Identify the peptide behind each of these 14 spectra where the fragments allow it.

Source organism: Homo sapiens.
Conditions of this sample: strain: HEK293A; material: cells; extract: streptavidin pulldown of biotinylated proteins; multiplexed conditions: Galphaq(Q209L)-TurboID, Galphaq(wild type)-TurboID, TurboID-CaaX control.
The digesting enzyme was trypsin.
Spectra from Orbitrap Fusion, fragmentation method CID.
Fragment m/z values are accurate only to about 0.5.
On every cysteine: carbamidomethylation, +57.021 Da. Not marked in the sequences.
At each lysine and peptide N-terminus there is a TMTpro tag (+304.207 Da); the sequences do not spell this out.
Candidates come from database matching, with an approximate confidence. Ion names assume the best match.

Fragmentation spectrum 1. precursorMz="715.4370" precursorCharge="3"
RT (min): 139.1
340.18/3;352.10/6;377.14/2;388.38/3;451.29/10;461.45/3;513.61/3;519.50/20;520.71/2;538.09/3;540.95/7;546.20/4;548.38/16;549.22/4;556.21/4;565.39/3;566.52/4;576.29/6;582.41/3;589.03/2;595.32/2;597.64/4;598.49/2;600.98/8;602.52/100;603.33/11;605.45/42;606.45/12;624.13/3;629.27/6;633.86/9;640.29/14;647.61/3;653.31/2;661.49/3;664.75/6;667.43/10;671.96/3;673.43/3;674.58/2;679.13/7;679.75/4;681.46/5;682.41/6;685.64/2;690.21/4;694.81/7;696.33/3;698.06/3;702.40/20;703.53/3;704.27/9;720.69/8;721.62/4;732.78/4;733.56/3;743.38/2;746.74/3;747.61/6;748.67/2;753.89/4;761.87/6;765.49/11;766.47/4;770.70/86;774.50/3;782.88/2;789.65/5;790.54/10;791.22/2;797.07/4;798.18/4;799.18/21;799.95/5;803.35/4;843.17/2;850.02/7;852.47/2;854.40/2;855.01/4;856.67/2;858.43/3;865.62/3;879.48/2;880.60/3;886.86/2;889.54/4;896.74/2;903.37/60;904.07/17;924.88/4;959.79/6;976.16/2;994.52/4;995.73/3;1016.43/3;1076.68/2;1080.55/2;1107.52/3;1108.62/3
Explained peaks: none
Peptide: none found

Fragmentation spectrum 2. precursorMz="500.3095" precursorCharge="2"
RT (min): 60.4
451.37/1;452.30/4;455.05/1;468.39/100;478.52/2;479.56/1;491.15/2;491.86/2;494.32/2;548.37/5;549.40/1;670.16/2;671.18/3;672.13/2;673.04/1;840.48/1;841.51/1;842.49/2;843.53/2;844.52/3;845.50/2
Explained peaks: none
Peptide: no reliable match

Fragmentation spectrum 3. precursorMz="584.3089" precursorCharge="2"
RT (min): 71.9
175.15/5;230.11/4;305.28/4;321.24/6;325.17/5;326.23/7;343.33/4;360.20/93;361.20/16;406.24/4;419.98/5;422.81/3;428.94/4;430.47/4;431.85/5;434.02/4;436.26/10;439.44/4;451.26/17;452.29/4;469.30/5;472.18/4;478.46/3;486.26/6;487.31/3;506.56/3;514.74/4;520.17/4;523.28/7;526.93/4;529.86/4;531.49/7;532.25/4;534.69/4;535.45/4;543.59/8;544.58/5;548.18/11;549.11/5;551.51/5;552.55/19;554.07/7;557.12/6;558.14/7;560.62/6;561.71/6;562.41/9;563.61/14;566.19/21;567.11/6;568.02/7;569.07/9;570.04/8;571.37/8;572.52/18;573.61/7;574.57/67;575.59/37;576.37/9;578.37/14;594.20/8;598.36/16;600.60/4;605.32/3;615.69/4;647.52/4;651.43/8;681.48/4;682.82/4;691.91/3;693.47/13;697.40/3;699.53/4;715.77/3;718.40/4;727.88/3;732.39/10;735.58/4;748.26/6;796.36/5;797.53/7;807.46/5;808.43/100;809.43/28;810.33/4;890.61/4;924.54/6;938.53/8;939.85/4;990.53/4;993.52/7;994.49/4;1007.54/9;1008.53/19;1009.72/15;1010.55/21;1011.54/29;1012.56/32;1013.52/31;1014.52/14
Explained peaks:
- 175.15: y1
- 360.20: y3
- 361.20: y3 isotope
- 436.26: b1
- 523.28: b2
- 594.20: b3
- 693.47: b4
- 732.39: y7
- 808.43: b5
- 809.43: b5 isotope
- 993.52: b7
- 994.49: b7 isotope
Peptide: MSAVDGQR, 0.30

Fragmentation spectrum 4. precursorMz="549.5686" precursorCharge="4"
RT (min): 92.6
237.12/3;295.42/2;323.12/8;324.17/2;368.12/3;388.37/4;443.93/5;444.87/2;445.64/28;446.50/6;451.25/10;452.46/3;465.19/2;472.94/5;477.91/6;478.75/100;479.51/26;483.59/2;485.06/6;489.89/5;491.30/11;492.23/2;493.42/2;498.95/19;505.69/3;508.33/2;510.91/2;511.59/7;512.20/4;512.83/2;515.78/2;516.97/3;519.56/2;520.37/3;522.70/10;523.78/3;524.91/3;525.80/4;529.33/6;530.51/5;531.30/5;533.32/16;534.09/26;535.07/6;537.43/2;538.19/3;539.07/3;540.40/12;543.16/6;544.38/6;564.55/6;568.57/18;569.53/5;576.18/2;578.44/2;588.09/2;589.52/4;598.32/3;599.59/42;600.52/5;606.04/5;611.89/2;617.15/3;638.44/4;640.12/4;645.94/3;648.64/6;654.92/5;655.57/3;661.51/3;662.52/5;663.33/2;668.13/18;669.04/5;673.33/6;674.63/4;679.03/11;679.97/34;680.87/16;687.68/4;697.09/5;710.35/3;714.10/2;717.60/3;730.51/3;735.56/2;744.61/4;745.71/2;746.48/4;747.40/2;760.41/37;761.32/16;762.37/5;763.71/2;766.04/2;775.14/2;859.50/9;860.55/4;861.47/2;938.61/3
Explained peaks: none
Peptide: unknown

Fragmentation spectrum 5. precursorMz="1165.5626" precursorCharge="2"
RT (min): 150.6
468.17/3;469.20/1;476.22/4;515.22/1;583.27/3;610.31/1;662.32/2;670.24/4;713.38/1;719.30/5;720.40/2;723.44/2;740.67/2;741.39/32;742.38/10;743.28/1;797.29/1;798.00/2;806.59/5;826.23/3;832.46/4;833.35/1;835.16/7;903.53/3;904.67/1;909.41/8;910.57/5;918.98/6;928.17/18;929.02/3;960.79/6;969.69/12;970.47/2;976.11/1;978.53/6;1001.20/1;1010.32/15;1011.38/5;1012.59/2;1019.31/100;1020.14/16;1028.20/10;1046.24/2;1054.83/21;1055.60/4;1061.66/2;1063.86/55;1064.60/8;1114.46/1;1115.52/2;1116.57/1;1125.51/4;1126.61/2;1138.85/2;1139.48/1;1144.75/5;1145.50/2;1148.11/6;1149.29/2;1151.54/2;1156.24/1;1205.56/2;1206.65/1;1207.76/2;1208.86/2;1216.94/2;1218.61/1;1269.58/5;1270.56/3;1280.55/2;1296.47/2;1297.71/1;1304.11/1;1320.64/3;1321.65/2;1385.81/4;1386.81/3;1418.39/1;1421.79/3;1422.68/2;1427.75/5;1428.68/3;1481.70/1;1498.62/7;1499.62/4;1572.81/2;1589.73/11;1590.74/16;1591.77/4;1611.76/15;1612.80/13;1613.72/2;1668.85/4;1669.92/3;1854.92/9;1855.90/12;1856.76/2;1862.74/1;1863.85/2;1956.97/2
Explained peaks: none
Peptide: unassigned

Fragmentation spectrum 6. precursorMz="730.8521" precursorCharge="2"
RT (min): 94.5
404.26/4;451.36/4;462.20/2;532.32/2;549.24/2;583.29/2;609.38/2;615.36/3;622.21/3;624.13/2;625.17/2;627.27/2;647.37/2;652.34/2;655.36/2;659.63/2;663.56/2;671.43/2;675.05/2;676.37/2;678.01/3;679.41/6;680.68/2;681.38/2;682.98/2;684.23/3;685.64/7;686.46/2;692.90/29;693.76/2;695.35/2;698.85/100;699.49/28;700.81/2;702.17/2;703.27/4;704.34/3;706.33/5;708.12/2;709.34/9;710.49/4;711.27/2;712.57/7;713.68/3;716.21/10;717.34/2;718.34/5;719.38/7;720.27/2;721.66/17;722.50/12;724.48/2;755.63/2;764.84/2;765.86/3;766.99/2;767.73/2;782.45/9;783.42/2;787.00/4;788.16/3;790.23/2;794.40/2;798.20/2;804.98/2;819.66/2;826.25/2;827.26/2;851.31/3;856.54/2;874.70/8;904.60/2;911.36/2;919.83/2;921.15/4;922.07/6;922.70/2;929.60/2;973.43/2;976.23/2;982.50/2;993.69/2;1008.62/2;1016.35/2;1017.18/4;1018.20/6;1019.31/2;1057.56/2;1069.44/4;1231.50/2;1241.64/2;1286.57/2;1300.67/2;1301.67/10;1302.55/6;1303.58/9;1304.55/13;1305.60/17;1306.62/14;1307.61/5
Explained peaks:
- 451.36: a2
- 532.32: b3-H2O
- 721.66: precursor-H2O++
- 794.40: b5
- 1069.44: y10
Peptide: SSALMGMCGSR, 0.75

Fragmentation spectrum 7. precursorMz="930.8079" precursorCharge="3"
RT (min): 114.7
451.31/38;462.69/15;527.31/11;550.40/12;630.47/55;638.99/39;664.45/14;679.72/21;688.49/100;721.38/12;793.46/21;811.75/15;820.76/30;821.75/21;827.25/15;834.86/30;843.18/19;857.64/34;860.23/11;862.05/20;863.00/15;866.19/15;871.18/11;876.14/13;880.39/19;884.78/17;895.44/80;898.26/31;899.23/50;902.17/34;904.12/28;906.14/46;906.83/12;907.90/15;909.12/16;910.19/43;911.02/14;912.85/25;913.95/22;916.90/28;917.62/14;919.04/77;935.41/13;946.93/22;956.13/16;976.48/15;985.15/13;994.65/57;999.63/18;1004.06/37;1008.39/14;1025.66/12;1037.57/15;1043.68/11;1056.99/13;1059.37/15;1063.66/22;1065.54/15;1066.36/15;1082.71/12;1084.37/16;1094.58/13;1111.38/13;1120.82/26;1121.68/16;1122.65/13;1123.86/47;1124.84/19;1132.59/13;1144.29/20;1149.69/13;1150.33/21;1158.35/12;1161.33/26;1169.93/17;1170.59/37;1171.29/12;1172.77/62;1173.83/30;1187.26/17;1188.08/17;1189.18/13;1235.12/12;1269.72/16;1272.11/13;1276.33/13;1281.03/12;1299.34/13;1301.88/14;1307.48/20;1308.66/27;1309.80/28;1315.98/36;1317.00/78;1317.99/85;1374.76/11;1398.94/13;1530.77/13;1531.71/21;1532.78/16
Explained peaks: none
Peptide: unidentified

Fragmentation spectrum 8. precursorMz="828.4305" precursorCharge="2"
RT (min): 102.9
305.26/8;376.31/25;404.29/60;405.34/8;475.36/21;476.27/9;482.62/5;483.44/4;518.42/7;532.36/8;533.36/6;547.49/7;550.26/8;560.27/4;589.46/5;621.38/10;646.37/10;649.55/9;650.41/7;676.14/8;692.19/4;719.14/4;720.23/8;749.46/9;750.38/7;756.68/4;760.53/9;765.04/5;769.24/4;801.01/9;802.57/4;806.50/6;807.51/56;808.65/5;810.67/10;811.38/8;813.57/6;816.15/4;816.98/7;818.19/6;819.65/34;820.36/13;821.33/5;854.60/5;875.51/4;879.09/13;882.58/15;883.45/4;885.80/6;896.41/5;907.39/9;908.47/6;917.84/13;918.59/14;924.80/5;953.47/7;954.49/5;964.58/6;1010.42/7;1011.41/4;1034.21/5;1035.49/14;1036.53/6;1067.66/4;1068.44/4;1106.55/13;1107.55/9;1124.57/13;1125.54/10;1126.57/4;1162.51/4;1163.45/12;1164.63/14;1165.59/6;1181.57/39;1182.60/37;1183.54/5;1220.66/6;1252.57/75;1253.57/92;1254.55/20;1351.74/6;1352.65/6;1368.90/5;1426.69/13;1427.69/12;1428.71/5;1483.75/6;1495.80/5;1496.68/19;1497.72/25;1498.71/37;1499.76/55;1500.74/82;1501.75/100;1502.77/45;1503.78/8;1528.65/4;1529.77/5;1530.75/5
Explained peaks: none
Peptide: no peptide assigned

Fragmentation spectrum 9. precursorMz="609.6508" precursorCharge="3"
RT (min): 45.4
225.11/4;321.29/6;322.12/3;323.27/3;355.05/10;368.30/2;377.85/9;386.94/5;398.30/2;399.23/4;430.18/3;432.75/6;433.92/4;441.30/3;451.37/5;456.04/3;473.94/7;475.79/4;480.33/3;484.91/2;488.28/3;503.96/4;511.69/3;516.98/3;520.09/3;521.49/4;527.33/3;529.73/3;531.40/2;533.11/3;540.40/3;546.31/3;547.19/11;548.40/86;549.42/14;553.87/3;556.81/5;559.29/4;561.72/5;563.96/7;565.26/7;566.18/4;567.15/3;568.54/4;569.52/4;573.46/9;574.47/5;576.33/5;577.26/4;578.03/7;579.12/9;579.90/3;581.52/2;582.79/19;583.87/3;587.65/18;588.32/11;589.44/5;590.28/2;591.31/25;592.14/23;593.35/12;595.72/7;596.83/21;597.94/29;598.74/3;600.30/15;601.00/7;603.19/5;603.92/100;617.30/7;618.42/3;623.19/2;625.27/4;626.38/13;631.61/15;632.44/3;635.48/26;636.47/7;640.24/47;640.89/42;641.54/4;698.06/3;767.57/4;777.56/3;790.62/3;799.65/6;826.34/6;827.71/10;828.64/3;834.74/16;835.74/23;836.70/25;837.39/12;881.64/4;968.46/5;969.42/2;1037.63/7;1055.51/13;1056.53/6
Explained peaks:
- 548.40: y2
- 549.42: y2 isotope
- 587.65: y8++ or b9-H2O++
- 596.83: b9++
- 603.92: precursor-H2O+++
- 631.61: y9++ or b10-H2O++
- 635.48: y3
- 636.47: y3 isotope
- 640.24: b10++
- 968.46: b7
- 969.42: b7 isotope
- 1055.51: b8
- 1056.53: b8 isotope
Peptide: SSSSNNSSHSPK, 0.95

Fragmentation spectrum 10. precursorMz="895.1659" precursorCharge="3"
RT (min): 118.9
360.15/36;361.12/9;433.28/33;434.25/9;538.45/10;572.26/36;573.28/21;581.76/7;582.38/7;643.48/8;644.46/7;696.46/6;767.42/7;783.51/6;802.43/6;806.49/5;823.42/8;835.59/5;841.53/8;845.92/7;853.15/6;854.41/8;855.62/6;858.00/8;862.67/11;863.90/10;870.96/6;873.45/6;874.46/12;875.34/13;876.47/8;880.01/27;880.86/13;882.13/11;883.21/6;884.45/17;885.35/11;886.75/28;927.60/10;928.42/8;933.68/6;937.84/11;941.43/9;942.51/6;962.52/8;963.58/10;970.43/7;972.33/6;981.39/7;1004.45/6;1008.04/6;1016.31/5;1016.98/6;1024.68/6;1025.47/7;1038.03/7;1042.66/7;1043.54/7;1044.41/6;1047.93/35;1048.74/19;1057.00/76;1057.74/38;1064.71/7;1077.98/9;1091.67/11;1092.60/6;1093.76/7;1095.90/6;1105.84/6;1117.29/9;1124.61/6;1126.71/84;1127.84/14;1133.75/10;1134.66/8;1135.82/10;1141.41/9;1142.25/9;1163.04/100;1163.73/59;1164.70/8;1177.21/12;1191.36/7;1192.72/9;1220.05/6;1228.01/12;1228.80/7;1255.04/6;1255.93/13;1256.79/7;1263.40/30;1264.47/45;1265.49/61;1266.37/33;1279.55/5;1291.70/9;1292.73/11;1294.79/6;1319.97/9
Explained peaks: none
Peptide: none found

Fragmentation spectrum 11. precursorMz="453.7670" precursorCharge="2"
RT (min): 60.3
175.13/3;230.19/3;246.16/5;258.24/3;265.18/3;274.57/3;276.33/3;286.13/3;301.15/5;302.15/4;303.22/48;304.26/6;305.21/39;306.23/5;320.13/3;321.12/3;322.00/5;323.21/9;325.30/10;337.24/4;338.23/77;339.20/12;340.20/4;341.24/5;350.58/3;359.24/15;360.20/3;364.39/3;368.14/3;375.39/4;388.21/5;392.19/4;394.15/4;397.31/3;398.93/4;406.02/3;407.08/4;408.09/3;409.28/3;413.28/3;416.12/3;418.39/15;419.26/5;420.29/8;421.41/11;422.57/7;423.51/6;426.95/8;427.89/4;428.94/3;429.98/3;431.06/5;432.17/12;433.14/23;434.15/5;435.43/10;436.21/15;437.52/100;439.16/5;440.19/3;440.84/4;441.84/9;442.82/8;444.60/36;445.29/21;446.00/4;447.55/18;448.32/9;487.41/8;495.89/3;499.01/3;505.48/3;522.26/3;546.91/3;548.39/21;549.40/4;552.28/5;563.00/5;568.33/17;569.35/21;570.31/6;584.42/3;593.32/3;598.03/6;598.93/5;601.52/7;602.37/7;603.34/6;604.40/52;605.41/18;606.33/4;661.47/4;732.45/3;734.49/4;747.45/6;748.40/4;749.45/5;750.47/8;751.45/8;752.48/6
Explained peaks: none
Peptide: unknown

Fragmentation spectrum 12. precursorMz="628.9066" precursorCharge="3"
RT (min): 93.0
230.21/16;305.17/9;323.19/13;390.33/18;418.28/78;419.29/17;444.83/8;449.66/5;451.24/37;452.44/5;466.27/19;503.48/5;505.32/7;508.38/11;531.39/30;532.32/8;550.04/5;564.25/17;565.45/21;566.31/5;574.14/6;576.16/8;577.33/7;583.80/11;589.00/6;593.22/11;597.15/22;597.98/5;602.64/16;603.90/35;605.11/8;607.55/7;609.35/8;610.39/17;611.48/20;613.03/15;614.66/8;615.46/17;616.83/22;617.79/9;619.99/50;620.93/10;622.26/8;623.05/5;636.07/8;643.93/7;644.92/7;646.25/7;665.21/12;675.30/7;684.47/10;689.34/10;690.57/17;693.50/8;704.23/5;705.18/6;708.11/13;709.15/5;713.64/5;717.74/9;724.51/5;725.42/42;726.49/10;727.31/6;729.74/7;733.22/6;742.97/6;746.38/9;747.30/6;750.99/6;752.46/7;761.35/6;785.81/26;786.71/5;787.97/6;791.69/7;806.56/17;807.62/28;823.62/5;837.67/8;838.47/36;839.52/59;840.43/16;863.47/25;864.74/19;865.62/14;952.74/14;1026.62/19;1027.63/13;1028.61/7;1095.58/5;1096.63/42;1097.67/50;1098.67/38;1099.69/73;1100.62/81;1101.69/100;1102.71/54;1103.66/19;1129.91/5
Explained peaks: none
Peptide: unassigned

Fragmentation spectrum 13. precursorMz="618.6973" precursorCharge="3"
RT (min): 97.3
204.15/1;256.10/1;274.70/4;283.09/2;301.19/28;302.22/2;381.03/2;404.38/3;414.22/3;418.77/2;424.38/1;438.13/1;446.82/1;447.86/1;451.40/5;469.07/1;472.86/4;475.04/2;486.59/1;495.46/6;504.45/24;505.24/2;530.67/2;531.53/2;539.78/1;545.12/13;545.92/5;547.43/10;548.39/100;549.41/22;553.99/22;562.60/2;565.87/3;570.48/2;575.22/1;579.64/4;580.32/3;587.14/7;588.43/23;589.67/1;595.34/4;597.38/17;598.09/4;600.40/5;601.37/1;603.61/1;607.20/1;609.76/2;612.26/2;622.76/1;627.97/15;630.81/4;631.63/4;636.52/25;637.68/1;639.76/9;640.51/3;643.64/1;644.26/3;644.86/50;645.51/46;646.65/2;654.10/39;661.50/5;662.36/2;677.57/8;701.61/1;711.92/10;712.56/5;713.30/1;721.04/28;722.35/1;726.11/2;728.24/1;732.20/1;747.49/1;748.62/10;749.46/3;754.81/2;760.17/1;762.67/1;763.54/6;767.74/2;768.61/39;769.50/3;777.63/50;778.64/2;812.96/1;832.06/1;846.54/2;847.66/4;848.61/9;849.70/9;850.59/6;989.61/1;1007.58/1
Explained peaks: none
Peptide: no confident match

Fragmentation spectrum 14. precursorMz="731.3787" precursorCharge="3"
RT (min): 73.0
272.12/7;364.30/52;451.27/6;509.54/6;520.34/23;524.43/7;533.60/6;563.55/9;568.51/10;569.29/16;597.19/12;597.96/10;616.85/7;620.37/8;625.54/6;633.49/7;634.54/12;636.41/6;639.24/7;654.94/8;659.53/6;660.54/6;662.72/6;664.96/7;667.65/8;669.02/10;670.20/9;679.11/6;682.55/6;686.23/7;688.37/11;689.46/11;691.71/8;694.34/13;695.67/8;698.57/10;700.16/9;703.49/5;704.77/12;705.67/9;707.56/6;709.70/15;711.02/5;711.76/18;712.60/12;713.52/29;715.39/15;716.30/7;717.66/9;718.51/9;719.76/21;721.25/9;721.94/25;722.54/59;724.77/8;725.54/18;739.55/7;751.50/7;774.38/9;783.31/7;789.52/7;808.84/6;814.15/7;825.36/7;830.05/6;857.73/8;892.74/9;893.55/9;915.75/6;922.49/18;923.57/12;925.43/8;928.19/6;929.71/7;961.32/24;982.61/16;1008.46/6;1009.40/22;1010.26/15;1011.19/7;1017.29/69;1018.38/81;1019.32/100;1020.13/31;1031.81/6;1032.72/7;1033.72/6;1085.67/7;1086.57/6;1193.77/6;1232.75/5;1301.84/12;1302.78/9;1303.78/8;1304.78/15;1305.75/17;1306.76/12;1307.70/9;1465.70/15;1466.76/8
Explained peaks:
- 272.12: y2
- 364.30: a1
- 451.27: a2
- 524.43: y4-NH3
- 634.54: y12++
- 669.02: y13-H2O++
- 694.34: b4
- 725.54: precursor-H2O+++
- 814.15: y16++
- 857.73: y17++
- 922.49: y8-NH3
- 923.57: y8-NH3 isotope
- 925.43: b7
- 961.32: b17++
- 982.61: b8
- 1465.70: b13
- 1466.76: b13 isotope
Peptide: SSSQSGSGPSSPDSVLRPR, 0.75